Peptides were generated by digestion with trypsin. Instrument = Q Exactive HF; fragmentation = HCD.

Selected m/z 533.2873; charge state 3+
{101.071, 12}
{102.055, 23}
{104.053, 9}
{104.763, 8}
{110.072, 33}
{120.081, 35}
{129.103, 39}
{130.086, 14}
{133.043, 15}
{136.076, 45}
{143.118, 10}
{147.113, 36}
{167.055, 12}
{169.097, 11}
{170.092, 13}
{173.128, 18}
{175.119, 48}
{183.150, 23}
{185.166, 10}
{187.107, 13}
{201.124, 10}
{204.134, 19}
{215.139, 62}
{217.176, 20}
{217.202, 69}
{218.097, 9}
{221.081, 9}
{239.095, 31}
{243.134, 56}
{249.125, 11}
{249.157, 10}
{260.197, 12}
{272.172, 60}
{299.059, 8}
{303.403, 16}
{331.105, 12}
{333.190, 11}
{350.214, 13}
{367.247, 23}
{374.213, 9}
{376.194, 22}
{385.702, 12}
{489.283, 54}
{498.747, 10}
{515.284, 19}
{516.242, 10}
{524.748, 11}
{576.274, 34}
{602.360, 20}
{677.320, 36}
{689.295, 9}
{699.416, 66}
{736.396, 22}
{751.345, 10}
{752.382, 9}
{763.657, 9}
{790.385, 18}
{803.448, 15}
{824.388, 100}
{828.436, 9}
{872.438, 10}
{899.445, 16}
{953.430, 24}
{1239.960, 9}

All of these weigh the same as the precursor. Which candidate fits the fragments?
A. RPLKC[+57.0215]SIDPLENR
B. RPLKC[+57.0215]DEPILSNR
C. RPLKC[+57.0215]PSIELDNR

B; RPLKC[+57.0215]DEPILSNR. b and y ions matched in the spectrum: 2 for A, 10 for B and 2 for C.

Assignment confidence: very strong
Peak identities: y6 at 699.416, y4 at 489.283, y1 at 175.119, Imm-E at 102.055, b3 at 367.247, y3 at 376.194, y5 at 602.360, b7 at 899.445, Imm-C(cam) at 133.043, y6^2 at 350.214, b6^2 at 385.702, b8^2 at 498.747, b6-18 at 752.382